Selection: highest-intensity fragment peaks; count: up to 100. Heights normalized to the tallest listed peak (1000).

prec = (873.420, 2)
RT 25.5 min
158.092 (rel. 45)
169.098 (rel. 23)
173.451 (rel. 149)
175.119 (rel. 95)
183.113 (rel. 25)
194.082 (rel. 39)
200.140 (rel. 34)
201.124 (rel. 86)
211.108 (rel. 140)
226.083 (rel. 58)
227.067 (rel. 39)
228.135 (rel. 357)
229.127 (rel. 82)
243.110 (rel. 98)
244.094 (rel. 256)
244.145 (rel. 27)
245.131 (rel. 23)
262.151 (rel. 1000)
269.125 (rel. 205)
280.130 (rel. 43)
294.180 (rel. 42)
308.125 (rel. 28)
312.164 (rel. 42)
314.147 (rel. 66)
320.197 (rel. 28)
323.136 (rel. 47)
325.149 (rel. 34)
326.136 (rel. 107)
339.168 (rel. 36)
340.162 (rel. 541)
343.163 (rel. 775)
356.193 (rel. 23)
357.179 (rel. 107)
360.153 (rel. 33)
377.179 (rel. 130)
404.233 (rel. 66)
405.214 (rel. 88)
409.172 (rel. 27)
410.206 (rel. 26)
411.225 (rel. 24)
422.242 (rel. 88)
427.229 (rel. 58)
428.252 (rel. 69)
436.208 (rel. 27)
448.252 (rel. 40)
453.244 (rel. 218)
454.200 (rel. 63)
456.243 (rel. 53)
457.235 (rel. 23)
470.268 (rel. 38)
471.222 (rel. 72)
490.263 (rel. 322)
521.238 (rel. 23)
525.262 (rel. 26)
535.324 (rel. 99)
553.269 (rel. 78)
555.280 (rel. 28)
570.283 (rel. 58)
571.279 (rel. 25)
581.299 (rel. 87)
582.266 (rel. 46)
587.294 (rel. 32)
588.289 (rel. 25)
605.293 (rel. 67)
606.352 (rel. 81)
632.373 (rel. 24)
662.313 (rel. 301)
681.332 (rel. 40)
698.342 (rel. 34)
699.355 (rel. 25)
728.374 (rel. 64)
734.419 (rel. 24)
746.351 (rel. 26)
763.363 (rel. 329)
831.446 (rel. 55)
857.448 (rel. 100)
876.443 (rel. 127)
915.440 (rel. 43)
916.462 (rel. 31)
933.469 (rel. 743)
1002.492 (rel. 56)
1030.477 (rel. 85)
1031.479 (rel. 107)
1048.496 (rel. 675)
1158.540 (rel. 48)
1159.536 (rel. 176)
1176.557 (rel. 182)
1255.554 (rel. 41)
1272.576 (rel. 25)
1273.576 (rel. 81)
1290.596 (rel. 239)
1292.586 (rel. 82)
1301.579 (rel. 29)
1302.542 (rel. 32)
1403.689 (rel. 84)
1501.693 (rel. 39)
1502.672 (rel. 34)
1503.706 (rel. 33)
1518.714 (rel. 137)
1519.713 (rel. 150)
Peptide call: VQDLNQN(deam)GLTGDIDSR
Match probability: 99%
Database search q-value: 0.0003
Species: Fusobacterium nucleatum
Measured neutral mass: 1744.825 Da
Ion assignments: y_1-NH3 158.092 | y_1 175.119 | a_2 200.140 | b_2-NH3 211.108 | b_2 228.135 | internal NQ 243.110 | internal QD 244.094 | y_2-H2O 244.145 | y_2 262.151 | b_3-H2O 325.149 | b_3-NH3 326.136 | b_3 343.163 | internal LNQ 356.193 | internal QDL 357.179 | y_3-NH3 360.153 | y_3 377.179 | a_4 428.252 | b_4 456.243 | internal QDLN 471.222 | y_4 490.263 | b_5-NH3 553.269 | b_5 570.283 | y_5 605.293 | y_6 662.313 | b_6-NH3 681.332 | b_6 698.342 | y_7 763.363 | y_8 876.443 | y_9 933.469 | y_10-H2O 1030.477 | y_10-NH3 1031.479 | y_10 1048.496 | y_11-H2O 1158.540 | y_11-NH3 1159.536 | y_11 1176.557 | y_12-H2O 1272.576 | y_12-NH3 1273.576 | y_12 1290.596 | y_13 1403.689 | y_14-NH3 1501.693 | y_14 1518.714 | y_14 iso1 1519.713

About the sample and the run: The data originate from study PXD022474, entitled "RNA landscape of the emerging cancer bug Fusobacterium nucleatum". The sample analysed here came from Fusobacterium nucleatum subsp. nucleatum ATCC 23726. Digest: trypsin. How were the spectra acquired? On Orbitrap Fusion, using HCD.